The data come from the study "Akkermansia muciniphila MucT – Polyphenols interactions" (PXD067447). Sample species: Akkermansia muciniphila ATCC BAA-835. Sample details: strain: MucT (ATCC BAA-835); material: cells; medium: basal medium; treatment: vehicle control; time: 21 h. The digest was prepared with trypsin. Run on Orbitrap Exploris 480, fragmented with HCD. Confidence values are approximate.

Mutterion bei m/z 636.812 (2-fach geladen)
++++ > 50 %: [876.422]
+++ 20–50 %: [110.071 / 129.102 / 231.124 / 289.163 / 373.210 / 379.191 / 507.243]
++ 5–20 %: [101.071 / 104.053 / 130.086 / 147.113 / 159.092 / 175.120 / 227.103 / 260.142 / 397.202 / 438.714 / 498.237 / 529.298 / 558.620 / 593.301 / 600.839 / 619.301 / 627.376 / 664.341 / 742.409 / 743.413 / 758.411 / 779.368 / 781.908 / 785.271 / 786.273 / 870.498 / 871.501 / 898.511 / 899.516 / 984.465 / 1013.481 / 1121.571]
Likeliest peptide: MKHPDFLDNR
Probability correct: 99%
Formula: C55H85N17O16S; Theoretical neutral mass: 1271.6081 Da; Share of listed intensity explained: 51%; Observed mass: 1271.609 Da
Peak labels: 175.120 = y(1), 289.163 = y(2), 664.341 = y(5), 779.368 = y(6), 876.422 = y(7), 438.714 = y(7)^2, 1013.481 = y(8), 507.243 = y(8)^2, 260.142 = b(2), 397.202 = b(3), 984.465 = b(8), 498.237 = y(8)-18^2, 379.191 = b(3)-18, 104.053 = imm. M, 110.071 = imm. H
Likely co-fragmented peptide: AGGSKLLDGVPEK (2+), giving 147.113 = y(1), 373.210 = y(3), 529.298 = y(5), 742.409 = b(8), 870.498 = y(8)